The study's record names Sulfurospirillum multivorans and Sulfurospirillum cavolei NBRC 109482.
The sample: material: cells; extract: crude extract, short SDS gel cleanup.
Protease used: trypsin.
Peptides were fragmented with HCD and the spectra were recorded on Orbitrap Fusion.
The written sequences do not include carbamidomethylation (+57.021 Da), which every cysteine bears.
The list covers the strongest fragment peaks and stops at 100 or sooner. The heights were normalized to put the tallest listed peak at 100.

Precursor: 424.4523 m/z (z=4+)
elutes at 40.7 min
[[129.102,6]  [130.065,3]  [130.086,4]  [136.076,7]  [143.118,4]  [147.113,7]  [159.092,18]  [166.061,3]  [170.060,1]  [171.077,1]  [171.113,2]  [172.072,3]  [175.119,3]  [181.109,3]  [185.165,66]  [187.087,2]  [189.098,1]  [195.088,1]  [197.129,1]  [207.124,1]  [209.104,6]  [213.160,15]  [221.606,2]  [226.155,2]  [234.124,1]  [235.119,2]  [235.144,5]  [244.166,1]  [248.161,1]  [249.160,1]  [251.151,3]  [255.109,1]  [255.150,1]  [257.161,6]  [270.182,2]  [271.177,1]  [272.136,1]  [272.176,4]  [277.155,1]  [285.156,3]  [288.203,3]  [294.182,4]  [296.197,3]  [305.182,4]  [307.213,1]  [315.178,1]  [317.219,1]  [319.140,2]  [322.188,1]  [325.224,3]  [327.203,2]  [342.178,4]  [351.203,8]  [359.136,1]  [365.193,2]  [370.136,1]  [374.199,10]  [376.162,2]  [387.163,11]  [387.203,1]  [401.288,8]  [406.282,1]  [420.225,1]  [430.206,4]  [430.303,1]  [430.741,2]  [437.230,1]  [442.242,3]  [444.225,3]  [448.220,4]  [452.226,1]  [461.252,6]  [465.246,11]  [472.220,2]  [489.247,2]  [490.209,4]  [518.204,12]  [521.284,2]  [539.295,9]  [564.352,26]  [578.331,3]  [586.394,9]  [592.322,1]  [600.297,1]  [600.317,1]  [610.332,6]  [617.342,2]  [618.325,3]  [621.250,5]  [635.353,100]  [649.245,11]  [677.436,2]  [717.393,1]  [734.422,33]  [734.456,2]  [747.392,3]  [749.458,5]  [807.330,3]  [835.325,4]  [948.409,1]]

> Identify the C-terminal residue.
The residue is lysine (K).

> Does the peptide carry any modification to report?
No, nothing to report.

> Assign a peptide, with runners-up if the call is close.
DRDMMWIHAPHGTK
Match confidence: 99%
Close rivals: none close

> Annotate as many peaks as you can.
ion	m/z
y1	147.113
y2	248.161
y3	305.182
y4	442.242
y5	539.295
y6	610.332
y7	747.392
y7^2	374.199
y8^2	430.741
b2	272.136
b3	387.163
b4	518.204
b5	649.245
b6	835.325
b7	948.409
y1-H2O	129.102
y1-NH3	130.086
y5-H2O	521.284
y6-H2O	592.322
y7-H2O^2	365.193
b2-NH3	255.109
b3-NH3	370.136
a4	490.209
a5	621.250
a6	807.330
int(IHA)	322.188
int(WIH)	437.230
imm W	159.092
Likely co-fragmented peptide: GGGLYIIR (2+, m/z 424.75): b3 172.072, y1 175.119, b4 285.156, y2 288.203, y3 401.288, b5 448.220, y4 564.352, y5 677.436, y6 734.456